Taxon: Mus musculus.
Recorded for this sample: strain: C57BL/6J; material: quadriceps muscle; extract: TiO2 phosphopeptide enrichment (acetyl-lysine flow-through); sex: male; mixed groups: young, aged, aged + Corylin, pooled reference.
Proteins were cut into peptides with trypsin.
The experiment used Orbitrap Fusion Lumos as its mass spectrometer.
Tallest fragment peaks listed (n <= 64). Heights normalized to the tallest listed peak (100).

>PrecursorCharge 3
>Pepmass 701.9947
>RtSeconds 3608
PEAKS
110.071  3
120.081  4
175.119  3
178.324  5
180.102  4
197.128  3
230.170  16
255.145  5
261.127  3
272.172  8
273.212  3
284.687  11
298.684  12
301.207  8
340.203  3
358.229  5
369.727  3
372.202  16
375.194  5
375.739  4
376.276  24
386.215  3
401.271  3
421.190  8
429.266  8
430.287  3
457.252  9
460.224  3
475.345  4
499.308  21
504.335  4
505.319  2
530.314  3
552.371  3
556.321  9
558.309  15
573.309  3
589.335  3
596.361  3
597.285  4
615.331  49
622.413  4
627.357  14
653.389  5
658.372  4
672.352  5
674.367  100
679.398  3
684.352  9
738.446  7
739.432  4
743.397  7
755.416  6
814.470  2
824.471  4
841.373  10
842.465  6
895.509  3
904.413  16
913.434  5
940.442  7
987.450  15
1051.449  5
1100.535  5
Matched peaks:
175.119 y1 +R
272.172 y2 +P
386.215 y3 +N
457.252 y4 +A
556.321 y5 +V
627.357 y6 +A
755.416 y7 +Q
904.413 y8 +C[Methylthio]
1051.449 y9 +M[Oxidation]
430.287 b2 +[TMT6plex]-SL
597.285 b3 +S[Phospho]
841.373 b5 +PM[Oxidation]
940.442 b6 +V
255.145 y2-NH3
987.450 y9-CH4SO
1100.535 y10-CH4SO
499.308 b3-H3PO4
596.361 b4-H3PO4
743.397 b5-H3PO4
842.465 b6-H3PO4
230.170 intact tag
Putative peptide: [TMT6plex]-SLS[Phospho]PM[Oxidation]VIM[Oxidation]C[Methylthio]QAVANPR
Confidence: 99%
Next best: none close
Molecular formula: C81[13C]4H148N22[15N]O28PS4 | Calculated monoisotopic mass: 2102.9589 Da | Error: +1.6 ppm | Share of listed intensity explained: 32% | Cleavages seen: 13 of 15 | From protein: Uncharacterized protein C4orf54 homolog (E0CYV9) | Position in protein: 1139-1154 | Taxon: Mus musculus